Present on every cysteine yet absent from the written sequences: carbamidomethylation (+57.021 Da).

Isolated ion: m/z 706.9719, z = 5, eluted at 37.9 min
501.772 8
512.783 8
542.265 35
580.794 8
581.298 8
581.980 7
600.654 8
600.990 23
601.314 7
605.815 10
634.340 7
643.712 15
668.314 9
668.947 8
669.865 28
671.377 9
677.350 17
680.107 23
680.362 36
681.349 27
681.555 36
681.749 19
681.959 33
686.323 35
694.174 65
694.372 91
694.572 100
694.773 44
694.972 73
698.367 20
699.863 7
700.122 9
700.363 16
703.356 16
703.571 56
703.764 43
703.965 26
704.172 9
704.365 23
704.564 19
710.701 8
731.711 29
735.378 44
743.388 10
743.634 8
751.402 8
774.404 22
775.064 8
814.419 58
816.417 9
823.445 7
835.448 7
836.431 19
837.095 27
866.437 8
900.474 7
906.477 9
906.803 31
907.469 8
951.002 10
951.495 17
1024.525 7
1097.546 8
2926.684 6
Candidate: GNRVDGSKPIWKYETGPGGTSRGKPAVGDM(+15.99)LRK (90%)
Calculated mass: 3529.8212 Da
Mass error: +0.5 ppm
Share of listed intensity explained: 56%
Backbone bonds with an ion: 12 of 32
Residues the ladder does not order: G1-D5, G6-S7, P9-I10, G16-P17, G18-K24, P25-V27, G28-K33
Annotation: 501.772 (y9^2) | 512.783 (b10^2) | 542.265 (b5) | 600.654 (y18^3) | 605.815 (b11^2) | 634.340 (y19^3) | 668.314 (b7-H2O) | 669.865 (b12^2) | 671.377 (y6-CH4SO) | 677.350 (y20^3) | 686.323 (b7) | 694.174 (p-CH4SO^5) | 694.372 (p-CH4SO^5 13C) | 694.572 (p-CH4SO^5 13C2) | 694.773 (p-CH4SO^5 13C3) | 703.356 (p-H2O^5) | 703.571 (p-NH3^5) | 731.711 (y21^3) | 735.378 (y6) | 751.402 (b13^2) | 774.404 (y22^3) | 814.419 (b8) | 823.445 (y16^2) | 836.431 (y23^3) | 866.437 (b15^2) | 900.474 (y18^2) | 906.477 (y25^3) | 951.002 (y19^2) | 951.495 (y19^2 13C)

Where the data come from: Sample source (organism): Homo sapiens. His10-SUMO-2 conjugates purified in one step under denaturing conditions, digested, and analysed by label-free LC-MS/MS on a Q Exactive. Recorded for this sample: strain: U2OS; treatment: hydroxyurea; time: 2 h; extract: His10-SUMO-2 conjugate purification (denaturing). Protease used: trypsin. Fragmentation mode: HCD.